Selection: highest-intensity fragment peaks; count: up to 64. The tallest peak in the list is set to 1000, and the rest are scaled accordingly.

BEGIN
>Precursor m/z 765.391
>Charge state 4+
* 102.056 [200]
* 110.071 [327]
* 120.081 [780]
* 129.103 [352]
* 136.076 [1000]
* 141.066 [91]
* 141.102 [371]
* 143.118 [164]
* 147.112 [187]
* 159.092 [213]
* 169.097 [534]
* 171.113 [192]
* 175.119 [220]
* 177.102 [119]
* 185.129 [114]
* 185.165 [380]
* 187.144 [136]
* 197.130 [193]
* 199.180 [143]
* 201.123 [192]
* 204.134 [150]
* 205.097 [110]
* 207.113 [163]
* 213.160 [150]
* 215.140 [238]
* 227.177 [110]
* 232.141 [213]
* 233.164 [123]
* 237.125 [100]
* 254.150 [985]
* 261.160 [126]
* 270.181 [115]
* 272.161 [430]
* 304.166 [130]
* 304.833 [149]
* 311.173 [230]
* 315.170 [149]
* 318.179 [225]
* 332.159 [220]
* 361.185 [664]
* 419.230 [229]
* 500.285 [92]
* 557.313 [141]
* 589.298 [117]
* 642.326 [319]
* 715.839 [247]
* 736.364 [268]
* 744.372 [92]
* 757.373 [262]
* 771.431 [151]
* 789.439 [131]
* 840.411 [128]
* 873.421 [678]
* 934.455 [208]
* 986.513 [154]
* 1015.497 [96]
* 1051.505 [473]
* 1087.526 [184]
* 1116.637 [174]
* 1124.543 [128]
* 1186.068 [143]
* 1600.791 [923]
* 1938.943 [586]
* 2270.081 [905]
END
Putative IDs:
* GTIVGFLTPAYAN[-17.0265]GIAVSGYHLHFIDEGR | 0.70
* another sequence or form | 0.30
Neutral mass: 3057.535 Da
Ion assignments:
- 175.119: y1
- 232.141: y2
- 361.185: y3
- 589.298: y5
- 736.364: y6
- 873.421: y7
- 986.513: y8
- 715.839: y12 2+
- 1600.791: y14
- 934.455: y17 2+
- 1938.943: y18
- 1051.505: y19 2+
- 2270.081: y21
- 757.373: y21 3+
- 1186.068: y22 2+
- 272.161: b3
- 789.439: b8
- 141.066: b2-H2O
- 254.150: b3-H2O
- 557.313: b6-H2O
- 771.431: b8-H2O
- 141.102: int. PA-CO
- 143.118: int. GI-CO
- 169.097: int. PA
- 171.113: int. GI
- 177.102: int. GF-CO
- 185.129: int. IA
- 185.165: int. IV-CO
- 187.144: int. TI-CO
- 197.130: int. TI-H2O
- 205.097: int. GF
- 213.160: int. IV
- 215.140: int. TI
- 233.164: int. FL-CO
- 261.160: int. FL
- 270.181: int. IVG
- 304.166: int. VGF
- 318.179: int. GFL
- 332.159: int. PAY
- 419.230: int. GFLT
- 102.056: imm(E)
- 110.071: imm(H)
- 120.081: imm(F)
- 136.076: imm(Y)

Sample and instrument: Source species: Bacillus subtilis subsp. subtilis str. 168. Conditions of this sample: strain: 168. Digestion protease: trypsin. Instrument = Q Exactive.